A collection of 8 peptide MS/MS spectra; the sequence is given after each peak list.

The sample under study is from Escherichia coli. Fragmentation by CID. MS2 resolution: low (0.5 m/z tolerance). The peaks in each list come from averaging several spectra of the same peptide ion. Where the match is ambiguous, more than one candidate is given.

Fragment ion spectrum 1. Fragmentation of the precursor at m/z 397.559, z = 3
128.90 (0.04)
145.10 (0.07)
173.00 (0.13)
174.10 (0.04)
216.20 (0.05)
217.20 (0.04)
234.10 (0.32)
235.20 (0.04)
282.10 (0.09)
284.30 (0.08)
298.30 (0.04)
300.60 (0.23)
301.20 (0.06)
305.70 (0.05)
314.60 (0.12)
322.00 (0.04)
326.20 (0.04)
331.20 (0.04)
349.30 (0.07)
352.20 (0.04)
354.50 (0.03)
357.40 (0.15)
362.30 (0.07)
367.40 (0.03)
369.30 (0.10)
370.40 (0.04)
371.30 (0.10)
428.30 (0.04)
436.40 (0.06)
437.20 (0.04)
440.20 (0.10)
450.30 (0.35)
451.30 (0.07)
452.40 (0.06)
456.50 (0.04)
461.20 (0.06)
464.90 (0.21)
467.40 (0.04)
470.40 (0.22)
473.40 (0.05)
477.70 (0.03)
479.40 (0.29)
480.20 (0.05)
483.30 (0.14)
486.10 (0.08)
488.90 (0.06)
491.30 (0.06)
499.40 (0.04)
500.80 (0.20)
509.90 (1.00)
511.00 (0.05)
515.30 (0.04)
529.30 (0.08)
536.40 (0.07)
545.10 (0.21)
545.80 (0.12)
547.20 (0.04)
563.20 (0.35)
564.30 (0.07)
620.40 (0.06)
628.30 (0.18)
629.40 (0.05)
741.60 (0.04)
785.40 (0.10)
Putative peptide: TADKLVLTDSK
Chance of being right: 99%
Not ruled out: none close
Modified residues: none
Cleavages seen: 6 of 10
Fragment ions:
y9(2+)	509.90
y5	563.20
y4	450.30
y2	234.10
b9(2+)	479.40
b9-H2O(2+)	470.40
y9-H2O(2+)	500.80
b6	628.30
b2	173.00
b6(2+)	314.60
y10(2+)	545.80
b7(2+)	371.30
y5(2+)	282.10
b5	529.30
y4+i	451.30
y5+i	564.30
b6+i	629.40

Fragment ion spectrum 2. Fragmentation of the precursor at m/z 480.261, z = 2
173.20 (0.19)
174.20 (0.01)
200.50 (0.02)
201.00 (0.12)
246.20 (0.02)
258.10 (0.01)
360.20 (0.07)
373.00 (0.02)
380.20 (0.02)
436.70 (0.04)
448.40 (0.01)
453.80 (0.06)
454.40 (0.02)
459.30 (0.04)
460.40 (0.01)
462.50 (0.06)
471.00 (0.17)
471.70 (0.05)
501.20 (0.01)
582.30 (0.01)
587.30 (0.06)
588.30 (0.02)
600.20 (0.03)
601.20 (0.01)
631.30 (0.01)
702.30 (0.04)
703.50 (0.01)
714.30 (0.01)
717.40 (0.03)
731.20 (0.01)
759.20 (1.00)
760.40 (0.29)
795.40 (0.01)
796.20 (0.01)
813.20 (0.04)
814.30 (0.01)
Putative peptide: SLGDQVNVK
Chance of being right: 99%
Not ruled out: none close
Modified residues: none
Cleavages seen: 7 of 8
Fragment ions:
y7	759.20
a2	173.20
precursor-H2O(2+)	471.00
b2	201.00
y3	360.20
y5	587.30
b8	813.20
y4	459.30
y6	702.30
y8(2+)	436.70
b6	600.20
y7(2+)	380.20
b4	373.00
y5+i	588.30
y4+i	460.40
b6+i	601.20
b8+i	814.30

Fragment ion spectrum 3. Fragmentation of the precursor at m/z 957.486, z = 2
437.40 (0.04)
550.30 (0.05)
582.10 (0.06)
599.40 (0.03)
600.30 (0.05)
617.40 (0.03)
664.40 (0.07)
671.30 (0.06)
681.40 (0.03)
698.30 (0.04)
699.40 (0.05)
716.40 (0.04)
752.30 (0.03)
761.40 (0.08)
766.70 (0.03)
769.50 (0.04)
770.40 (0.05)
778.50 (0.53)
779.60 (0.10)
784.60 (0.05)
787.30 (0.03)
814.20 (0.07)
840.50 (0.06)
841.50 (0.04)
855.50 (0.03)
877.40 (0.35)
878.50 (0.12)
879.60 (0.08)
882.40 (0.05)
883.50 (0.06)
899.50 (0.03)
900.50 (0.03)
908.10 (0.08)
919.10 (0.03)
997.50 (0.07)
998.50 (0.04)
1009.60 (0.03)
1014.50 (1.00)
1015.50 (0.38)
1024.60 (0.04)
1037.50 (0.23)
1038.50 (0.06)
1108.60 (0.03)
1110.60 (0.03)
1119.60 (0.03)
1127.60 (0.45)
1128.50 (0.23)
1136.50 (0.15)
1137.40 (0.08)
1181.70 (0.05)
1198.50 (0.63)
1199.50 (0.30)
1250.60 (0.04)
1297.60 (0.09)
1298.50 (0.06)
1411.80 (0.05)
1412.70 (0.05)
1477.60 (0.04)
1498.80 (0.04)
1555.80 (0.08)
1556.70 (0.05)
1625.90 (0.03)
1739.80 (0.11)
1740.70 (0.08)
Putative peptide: VGMAGSNVALHVNNLFDR
Chance of being right: 99%
Not ruled out: none close
Modified residues: none
Cleavages seen: 14 of 17
Fragment ions:
y8	1014.50
y10	1198.50
y6 or y14(2+)	778.50
y9	1127.60
y8+i	1015.50
y7	877.40
y10+i	1199.50
b11	1037.50
y9+i	1128.50
b12	1136.50
y7+i	878.50
b17	1739.80
y11	1297.60
y17(2+)	908.10
b12+i	1137.40
y14	1555.80
y6-NH3	761.40
b17+i	1740.70
y5	664.40
y8-NH3	997.50
y11+i	1298.50
b11+i	1038.50
b10-NH3	883.50
b9-NH3	770.40
b8-NH3	699.40
b10-H2O	882.40
b7-NH3	600.30
y12	1411.80
y14+i	1556.70
y4	550.30
y12+i	1412.70
b8	716.40
b15	1477.60
b8-H2O	698.30
y13	1498.80
b13	1250.60
y8-NH3+i	998.50
b10	900.50
a11	1009.60
a12	1108.60
b7	617.40
b12-NH3	1119.60
b9	787.30
y9-NH3	1110.60

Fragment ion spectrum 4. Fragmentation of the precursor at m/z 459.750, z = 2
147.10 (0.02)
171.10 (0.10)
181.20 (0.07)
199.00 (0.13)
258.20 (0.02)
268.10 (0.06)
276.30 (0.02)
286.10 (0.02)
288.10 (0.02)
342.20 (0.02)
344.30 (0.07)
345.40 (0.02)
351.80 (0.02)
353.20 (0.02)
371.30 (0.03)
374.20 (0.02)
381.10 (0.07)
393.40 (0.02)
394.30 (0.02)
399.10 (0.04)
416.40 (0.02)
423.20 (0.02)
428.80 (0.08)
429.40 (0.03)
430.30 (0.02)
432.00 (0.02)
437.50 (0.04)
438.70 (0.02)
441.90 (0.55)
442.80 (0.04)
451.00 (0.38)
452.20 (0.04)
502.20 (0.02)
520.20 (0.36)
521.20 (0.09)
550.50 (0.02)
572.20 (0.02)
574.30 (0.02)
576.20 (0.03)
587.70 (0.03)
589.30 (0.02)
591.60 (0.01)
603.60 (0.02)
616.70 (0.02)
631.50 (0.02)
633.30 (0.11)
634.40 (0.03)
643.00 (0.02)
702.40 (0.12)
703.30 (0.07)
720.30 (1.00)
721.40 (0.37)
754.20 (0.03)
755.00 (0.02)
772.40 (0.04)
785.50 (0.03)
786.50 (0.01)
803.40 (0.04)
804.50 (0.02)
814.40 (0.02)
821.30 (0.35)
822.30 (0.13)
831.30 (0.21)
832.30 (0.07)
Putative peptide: PTSLPFEK
Chance of being right: 99%
Not ruled out: none close
Modified residues: none
Cleavages seen: 6 of 7
Fragment ions:
y6	720.30
precursor-H2O(2+)	451.00
y6+i	721.40
y4	520.20
y7	821.30
y7+i	822.30
b2	199.00
y6-H2O	702.40
y5	633.30
a2	171.10
y4+i	521.20
b4-H2O	381.10
b3-H2O	268.10
b4	399.10
b7	772.40
y7-H2O	803.40
b7-H2O	754.20
y5+i	634.40
y3	423.20
y4-H2O	502.20
b3	286.10
y7-H2O+i	804.50

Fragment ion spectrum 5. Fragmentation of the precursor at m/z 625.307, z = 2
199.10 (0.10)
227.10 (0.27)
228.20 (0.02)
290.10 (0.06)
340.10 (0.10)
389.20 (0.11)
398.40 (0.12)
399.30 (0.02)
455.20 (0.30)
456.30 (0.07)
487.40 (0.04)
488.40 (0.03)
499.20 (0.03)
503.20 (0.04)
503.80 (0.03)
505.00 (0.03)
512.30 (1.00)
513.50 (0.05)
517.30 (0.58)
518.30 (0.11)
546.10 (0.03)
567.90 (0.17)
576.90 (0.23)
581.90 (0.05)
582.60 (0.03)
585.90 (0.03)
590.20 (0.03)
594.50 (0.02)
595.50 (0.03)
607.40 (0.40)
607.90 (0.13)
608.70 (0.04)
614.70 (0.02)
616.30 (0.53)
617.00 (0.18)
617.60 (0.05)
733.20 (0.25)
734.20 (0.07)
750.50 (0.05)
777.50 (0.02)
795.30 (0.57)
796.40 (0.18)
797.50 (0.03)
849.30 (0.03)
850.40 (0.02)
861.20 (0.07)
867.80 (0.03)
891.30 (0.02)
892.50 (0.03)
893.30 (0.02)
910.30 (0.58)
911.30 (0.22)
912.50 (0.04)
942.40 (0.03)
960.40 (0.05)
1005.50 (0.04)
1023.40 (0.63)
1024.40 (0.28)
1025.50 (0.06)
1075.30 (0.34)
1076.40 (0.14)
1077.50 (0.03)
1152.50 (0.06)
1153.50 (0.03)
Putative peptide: PEIDYDKVDR
Chance of being right: 99%
Not ruled out: none close
Modified residues: none
Cleavages seen: 8 of 9
Fragment ions:
y8(2+)	512.30
y8	1023.40
y7	910.30
y4	517.30
y6	795.30
precursor-H2O(2+)	616.30
b9	1075.30
b4	455.20
y8+i	1024.40
b2	227.10
b6	733.20
y9(2+)	576.90
y7+i	911.30
y6+i	796.40
y9-H2O(2+)	567.90
b9+i	1076.40
y6(2+)	398.40
y3	389.20
y4+i	518.30
a2	199.10
b3	340.10
b6+i	734.20
b4+i	456.30
b7	861.20
y9	1152.50
y2	290.10
b8	960.40
y8-H2O	1005.50
y9+i	1153.50
a5	590.20
y4-H2O	499.20
b8-H2O	942.40

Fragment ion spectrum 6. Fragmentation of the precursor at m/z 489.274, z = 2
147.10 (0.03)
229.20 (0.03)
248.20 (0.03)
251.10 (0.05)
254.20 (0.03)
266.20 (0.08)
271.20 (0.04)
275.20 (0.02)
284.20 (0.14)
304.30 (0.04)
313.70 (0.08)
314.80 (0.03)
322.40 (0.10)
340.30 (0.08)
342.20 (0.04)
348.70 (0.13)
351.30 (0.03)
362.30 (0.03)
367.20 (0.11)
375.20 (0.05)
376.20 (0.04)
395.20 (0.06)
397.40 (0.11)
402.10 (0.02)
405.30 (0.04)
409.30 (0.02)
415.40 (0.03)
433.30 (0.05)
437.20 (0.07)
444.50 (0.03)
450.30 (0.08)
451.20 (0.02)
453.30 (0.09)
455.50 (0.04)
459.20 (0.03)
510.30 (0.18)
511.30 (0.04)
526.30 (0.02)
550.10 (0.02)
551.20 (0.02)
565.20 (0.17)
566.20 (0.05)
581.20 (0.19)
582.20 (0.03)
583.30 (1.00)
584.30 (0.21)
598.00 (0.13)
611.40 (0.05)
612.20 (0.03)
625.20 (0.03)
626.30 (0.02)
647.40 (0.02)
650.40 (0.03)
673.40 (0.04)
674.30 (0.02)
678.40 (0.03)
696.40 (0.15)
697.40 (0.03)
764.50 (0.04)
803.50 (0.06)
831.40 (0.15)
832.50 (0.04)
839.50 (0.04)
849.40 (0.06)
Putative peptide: Q(pyro)GLLDALHK
Chance of being right: 99%
Not ruled out: none close
Modified residues: cyclisation to pyroglutamate on Q1
Cleavages seen: 6 of 8
Fragment ions:
y5	583.30
y5+i	584.30
b6	581.20
b5	510.30
y5-H2O	565.20
b8	831.40
y6	696.40
y2	284.20
y6(2+)	348.70
y3	397.40
a4	367.20
y2-H2O	266.20
y4-H2O	450.30
b4	395.20
b8+i	832.50
b5+i	511.30
y6+i	697.40
y6-H2O	678.40
b6+i	582.20
a3	254.20
y1	147.10

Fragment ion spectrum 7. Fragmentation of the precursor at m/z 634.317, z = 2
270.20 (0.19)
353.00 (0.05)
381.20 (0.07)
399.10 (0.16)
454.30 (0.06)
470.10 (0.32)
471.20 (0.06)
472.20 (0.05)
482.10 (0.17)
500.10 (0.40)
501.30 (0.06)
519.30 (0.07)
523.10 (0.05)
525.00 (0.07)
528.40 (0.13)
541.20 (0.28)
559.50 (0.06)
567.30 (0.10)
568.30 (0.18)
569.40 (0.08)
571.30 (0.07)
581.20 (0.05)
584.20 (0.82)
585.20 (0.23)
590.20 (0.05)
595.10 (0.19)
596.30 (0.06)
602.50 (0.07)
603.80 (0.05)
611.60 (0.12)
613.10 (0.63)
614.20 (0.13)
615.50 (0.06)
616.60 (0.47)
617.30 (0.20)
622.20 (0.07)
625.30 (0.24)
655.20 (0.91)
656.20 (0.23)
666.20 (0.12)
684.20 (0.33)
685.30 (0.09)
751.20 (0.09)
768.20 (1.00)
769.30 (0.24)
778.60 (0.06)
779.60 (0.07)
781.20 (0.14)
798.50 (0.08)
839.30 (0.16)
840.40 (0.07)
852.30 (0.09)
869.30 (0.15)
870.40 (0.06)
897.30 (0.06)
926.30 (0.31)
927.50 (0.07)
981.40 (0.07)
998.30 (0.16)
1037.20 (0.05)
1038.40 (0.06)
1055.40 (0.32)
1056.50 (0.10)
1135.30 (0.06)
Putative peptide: VLESAIANAEHN
Chance of being right: 99%
Not ruled out: none close
Modified residues: none
Cleavages seen: 10 of 11
Fragment ions:
y7	768.20
y6	655.20
y5	584.20
b6	613.10
b5	500.10
b7	684.20
y10	1055.40
y4	470.10
y9	926.30
y7+i	769.30
precursor-H2O(2+)	625.30
y5+i	585.20
y6+i	656.20
b6-H2O	595.10
y2	270.20
b11(2+)	568.30
b5-H2O	482.10
y8	839.30
y3	399.10
b10	998.30
b9	869.30
b8-NH3	781.20
y10(2+)	528.40
b6+i	614.20
b7-H2O	666.20
y10+i	1056.50
b7+i	685.30
y7-NH3	751.20
b9-NH3	852.30
b8	798.50
b10-NH3	981.40
y8+i	840.40
b11	1135.30
b5+i	501.30
y10-NH3	1038.40
y4+i	471.20
b9+i	870.40

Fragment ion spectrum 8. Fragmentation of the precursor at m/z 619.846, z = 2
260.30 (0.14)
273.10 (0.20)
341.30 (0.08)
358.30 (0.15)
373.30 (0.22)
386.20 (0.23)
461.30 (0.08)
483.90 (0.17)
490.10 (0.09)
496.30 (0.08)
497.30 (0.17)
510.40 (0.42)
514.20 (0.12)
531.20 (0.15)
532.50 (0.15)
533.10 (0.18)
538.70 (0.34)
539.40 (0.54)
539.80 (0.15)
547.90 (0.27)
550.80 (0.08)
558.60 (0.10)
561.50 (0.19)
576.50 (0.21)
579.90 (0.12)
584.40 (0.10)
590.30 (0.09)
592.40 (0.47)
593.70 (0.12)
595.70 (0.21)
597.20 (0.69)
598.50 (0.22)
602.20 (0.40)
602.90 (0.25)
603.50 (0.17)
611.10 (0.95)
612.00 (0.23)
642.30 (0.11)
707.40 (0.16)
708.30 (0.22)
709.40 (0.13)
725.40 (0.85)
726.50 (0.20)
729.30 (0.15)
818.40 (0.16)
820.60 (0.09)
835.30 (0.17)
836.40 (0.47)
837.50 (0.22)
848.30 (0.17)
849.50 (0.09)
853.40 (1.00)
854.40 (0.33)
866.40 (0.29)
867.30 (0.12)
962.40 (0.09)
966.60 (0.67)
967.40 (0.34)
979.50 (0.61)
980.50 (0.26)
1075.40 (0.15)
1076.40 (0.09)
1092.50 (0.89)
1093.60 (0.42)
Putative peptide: SGQLQQSHLLK
Chance of being right: 99%
Not ruled out: none close
Modified residues: none
Cleavages seen: 10 of 10
Fragment ions:
y7	853.40
precursor-H2O(2+)	611.10
b10	1092.50
y6	725.40
y5	597.20
y8	966.60
b9	979.50
b10+i	1093.60
y4	510.40
y8+i	967.40
y7+i	854.40
b8	866.40
y9(2+)	547.90
b9+i	980.50
b4	386.20
y3	373.30
y10(2+)	576.50
b3	273.10
y6+i	726.50
y8(2+)	483.90
b5-NH3	497.30
b8-H2O	848.30
y6-H2O	707.40
b7	729.30
a4	358.30
y2	260.30
b5	514.20
b8+i	867.30
b6	642.30
b9-NH3	962.40
b5-H2O	496.30